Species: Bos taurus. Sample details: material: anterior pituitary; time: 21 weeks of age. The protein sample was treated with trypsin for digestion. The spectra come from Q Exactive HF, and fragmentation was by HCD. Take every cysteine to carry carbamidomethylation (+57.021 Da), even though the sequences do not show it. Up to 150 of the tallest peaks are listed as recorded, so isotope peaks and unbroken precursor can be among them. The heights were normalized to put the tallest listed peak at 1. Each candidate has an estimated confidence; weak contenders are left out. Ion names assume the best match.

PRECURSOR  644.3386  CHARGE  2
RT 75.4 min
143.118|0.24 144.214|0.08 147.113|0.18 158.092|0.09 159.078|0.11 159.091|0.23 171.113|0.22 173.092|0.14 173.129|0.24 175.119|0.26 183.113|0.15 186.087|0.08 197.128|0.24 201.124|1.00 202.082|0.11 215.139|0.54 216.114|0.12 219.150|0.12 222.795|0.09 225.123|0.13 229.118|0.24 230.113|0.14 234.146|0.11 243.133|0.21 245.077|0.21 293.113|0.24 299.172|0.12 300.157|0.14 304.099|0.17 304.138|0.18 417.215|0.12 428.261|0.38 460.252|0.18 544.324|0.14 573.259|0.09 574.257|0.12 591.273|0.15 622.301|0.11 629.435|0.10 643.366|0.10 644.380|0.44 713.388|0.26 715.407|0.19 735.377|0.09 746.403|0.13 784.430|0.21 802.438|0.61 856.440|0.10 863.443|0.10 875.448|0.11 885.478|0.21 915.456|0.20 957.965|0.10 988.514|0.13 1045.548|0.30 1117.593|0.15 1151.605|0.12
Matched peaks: 158.092 y1-NH3+ | 159.091 immonium W | 175.119 y1+ | 215.139 a2+ | 225.123 b2-H2O+ | 230.113 int(SAA) | 243.133 b2+ | 300.157 b3+ | 460.252 y4+ | 573.259 b5+ | 715.407 y7+ | 784.430 y8-H2O+ | 802.438 y8+ | 988.514 y9+ | 1045.548 y10+
Possible identities:
  ELGWSAALGLDR, probability 99%
Modified residues: none | Molecular formula: C57H90N16O18 | Calculated monoisotopic mass: 1286.6619 Da | Error: +0.6 ppm | Matched intensity: 31% | Cleavages seen: 6 of 11 | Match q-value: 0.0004 | From protein: UDP-glucose 4-epimerase (GALE, Q3T105) | Taxon: Bos taurus | Measured neutral mass: 1286.663 Da | Residues whose order the peaks leave open: E1-L2, A6-L8, G9-D11